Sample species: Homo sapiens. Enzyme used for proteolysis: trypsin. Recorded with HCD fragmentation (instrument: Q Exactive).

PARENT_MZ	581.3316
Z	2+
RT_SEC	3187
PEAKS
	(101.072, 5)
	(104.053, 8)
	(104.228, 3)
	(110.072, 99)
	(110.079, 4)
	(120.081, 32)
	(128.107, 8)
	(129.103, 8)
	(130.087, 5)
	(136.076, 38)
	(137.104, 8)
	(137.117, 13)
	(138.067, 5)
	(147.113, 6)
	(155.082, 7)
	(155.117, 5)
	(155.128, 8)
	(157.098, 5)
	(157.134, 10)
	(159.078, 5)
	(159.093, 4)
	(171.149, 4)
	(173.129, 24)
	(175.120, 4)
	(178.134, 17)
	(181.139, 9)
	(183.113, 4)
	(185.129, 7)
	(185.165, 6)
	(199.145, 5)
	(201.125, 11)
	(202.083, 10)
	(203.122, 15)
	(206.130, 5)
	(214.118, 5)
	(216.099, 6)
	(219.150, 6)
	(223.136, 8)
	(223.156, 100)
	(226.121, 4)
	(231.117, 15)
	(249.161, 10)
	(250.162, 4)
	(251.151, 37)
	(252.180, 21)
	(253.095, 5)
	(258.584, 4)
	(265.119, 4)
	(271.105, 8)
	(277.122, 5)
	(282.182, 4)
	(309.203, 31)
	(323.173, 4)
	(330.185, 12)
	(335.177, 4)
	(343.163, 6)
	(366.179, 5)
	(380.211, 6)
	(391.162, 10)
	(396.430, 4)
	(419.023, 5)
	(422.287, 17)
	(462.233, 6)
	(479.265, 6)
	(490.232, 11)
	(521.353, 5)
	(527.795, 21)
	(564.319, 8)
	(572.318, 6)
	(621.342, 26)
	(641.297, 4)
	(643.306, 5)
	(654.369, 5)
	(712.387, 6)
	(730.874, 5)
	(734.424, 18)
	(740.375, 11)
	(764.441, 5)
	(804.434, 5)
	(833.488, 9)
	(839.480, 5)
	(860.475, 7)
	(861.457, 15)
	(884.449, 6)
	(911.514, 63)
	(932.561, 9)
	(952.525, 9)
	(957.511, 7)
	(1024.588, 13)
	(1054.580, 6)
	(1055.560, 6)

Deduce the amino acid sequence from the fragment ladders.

Precursor neutral mass is 1160.649 Da (m/z 581.3316, charge state 2+).

y ions read from the C-terminal end; the starting point is water plus a proton (19.018):
y1 155.128: +136.110 = K(+8.01)
y2 252.180: +97.052 = P
y3 309.203: +57.023 = G
y4 422.287: +113.084 = L/I
y5 521.353: +99.066 = V
y7 764.441: +243.088 = perhaps D + Q, or E + N, or G + W (order unknown)
y8 911.514: +147.073 = F
y9 1024.588: +113.074 = L/I
Mass difference, last y ion to MH+: 137.07 = H

b series, reading in from the N-terminus, initial value a proton (1.007):
b2 251.151: +250.144 = perhaps H + L/I (order unknown)
b? 641.297: +390.146 = an unresolved gap
b? 740.375: +99.078 = V

Result: HLF(243.088 Da)VLGPK(+8.01), incomplete where a mass is shown. L is written for L/I.

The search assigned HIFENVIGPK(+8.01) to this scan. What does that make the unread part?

243.088 Da is EN, whose residues add up to 243.086.
Total: 1160.643 Da calculated, 1160.649 Da from the precursor.

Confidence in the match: almost certain
What each peak is: 155.128 y1+, 252.180 y2+, 309.203 y3+, 422.287 y4+, 521.353 y5+, 764.441 y7+, 911.514 y8+, 1024.588 y9+, 251.151 b2+, 641.297 b5+, 740.375 b6+, 137.117 y1-H2O+, 380.211 b3-H2O+, 223.156 a2+, 572.318 precursor-H2O++, 155.082 int(GP), 214.118 int(NV), 277.122 int(FE), 343.163 int(ENV), 391.162 int(FEN), 490.232 int(FENV), 110.072 H immonium, 120.081 F immonium